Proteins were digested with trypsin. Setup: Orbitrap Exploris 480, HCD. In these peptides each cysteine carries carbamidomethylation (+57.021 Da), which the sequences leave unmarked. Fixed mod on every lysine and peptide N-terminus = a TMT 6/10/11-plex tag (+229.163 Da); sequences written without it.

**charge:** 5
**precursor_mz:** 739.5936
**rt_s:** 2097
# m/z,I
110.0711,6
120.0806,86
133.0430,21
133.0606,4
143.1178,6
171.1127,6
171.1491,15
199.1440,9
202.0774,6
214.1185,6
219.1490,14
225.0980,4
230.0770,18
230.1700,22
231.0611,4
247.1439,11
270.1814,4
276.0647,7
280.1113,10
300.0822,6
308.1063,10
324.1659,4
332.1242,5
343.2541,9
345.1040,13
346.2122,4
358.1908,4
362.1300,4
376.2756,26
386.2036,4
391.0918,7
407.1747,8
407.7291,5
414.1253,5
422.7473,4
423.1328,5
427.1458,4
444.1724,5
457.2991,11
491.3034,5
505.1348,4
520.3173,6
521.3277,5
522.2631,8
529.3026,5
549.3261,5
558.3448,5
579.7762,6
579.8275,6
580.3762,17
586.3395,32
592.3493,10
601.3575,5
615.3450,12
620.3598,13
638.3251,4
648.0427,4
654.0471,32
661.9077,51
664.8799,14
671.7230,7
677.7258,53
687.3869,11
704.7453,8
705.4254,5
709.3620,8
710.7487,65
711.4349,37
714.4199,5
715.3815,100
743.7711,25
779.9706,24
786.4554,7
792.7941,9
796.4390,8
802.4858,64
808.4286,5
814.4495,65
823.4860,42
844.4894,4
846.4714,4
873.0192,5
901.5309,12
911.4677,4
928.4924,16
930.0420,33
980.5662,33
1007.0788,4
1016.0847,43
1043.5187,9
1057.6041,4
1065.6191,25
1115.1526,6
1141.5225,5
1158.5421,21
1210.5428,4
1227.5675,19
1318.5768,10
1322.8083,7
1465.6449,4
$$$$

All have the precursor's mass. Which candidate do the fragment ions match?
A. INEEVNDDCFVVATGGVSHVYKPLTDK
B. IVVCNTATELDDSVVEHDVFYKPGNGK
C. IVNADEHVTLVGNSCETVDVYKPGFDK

Best fit: A
Matched b and y ion counts: 36 for A, 2 for B and 4 for C.

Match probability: 99%
Peak annotations:
imm H	110.0711
imm F	120.0806
imm C(cam)	133.0430
int(VA-CO)	143.1178
int(VA)	171.1127
int(VV-CO)	171.1491
int(VV)	199.1440
int(VN)	214.1185
int(FV-CO)	219.1490
int(SH)	225.0980
int(ND)	230.0770
whole tag	230.1700
int(DD)	231.0611
int(FV)	247.1439
int(VVA)	270.1814
int(DC)	276.0647
int(CF-CO)	280.1113
int(CF)	308.1063
int(VSH)	324.1659
b1+	343.2541
int(NDD)	345.1040
int(FVV)	346.2122
y1+	376.2756
int(DDC)	391.0918
int(CFV)	407.1747
int(DCF)	423.1328
int(VNDD)	444.1724
b2+	457.2991
y2+	491.3034
int(NDDC)	505.1348
y9+++	520.3173
int(YK)	521.3277
y10+++	549.3261
a3+	558.3448
y6++	580.3762
b3+	586.3395
y3+	592.3493
y12+++	601.3575
y13+++	620.3598
y14+++	654.0471
y7++	661.9077
y15+++	677.7258
a4+	687.3869
y16+++	710.7487
y8++	711.4349
b4+	715.3815
y17+++	743.7711
y9++	779.9706
a5+	786.4554
y18+++	792.7941
b5-H2O+	796.4390
y5+	802.4858
b5+	814.4495
y10++	823.4860
y11++	873.0192
y12++	901.5309
b6-NH3+	911.4677
b6+	928.4924
y13++	930.0420
y14++	980.5662
y15-H2O++	1007.0788
y15++	1016.0847
b7+	1043.5187
y16++	1065.6191
y17++	1115.1526
b8-NH3+	1141.5225
b8+	1158.5421
b9+	1318.5768
y7+	1322.8083
b10+	1465.6449